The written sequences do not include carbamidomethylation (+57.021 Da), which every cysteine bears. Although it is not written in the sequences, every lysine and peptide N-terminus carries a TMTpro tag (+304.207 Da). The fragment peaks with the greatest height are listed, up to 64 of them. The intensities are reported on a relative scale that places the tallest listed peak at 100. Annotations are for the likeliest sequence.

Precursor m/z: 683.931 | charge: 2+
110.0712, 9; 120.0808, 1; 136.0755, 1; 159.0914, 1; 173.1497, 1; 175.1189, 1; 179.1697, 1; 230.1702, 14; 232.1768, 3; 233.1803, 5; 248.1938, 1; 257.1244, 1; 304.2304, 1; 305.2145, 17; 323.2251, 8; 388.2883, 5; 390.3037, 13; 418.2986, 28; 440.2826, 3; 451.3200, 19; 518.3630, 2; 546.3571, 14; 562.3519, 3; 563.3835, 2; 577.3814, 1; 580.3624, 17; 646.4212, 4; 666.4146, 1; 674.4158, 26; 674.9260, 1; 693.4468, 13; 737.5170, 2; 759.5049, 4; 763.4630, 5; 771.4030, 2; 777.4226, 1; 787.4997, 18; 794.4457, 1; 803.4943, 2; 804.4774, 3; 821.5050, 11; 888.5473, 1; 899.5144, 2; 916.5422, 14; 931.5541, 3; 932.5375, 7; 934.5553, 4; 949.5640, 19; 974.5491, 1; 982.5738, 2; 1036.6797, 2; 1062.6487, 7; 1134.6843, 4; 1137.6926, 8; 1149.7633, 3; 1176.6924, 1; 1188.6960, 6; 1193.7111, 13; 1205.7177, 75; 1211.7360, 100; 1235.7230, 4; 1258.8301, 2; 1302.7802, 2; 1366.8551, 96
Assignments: y1 (451.3200), y2 (580.3624), y5 (821.5050), y6 (949.5640), b1 (418.2986), b2 (546.3571), b5 (787.4997), b6 (916.5422), y2-H2O (562.3519), y5-H2O (803.4943), y5-NH3 (804.4774), y6-H2O (931.5541), y6-NH3 (932.5375), b6-NH3 (899.5144), a1 (390.3037), a2 (518.3630), a5 (759.5049), a6 (888.5473), precursor-H2O++ (674.9260), precursor (1366.8551), cleaved tag (305.2145)
Interpretation: LQAAVEK (0.35); alternatively LAGQLEK (0.20)
Precursor neutral mass: 1365.847 Da

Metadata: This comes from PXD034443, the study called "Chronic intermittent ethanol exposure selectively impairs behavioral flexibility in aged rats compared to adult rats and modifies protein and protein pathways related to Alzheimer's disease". Organism of origin: Rattus norvegicus. Recorded for this sample: material: hippocampus; time: young adult (8 weeks old at start); tmt mix: ethanol gavage and water gavage rats; fraction: 6. Proteins were cut into peptides with trypsin. MS instrument: Q Exactive HF.